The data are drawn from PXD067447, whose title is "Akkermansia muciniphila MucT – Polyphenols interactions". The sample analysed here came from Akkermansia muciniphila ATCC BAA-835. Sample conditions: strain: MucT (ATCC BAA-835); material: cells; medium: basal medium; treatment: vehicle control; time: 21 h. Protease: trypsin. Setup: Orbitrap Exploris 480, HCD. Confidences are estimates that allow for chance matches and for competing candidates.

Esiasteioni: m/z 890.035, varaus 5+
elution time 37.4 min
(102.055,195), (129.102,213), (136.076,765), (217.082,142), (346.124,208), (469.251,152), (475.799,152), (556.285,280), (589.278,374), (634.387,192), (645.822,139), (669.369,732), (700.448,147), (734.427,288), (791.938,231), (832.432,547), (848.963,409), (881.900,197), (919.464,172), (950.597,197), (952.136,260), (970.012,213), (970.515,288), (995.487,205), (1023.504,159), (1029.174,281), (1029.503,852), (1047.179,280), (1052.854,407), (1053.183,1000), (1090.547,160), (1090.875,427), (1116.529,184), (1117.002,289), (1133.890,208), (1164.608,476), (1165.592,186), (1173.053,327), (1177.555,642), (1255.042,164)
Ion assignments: 700.448 is y6, 950.597 is y8, 475.799 is y8++, 634.387 is y11++, 734.427 is y13++, 791.938 is y14++, 848.963 is y15++, 970.012 is y17++, 995.487 is y26+++, 1029.174 is y27+++, 1052.854 is y28+++, 1090.547 is y29+++, 469.251 is b4, 556.285 is b5, 669.369 is b6, 832.432 is b7, 919.464 is b8, 1177.555 is b10, 589.278 is b10++, 645.822 is b11++, 1173.053 is b21++, 129.102 is y1-H2O, 881.900 is b16-NH3++, 217.082 is int(SE), 346.124 is int(SEE), 102.055 is imm. E, 136.076 is imm. Y, 970.515 is y17++ isotope, 1029.503 is y27+++ isotope, 1053.183 is y28+++ isotope, 1090.875 is y29+++ isotope
Suggested sequence: RSPQSLYSEEIATMEGGHEELYNQNDAEGFIHLNGLRLK (prob. 90%)
PTMs: none
Molecular formula: C192H297N55O65S
Monoisotopic mass: 4445.1346 Da
Bonds covered: 17 of 38
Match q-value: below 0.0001
Organism: Akkermansia muciniphila
Measured neutral mass: 4445.139 Da
Residues whose order the peaks leave open: R1-Q4, M14-L21, N23-Q24, A27-E28, G29-I31, H32-L33, N34-K39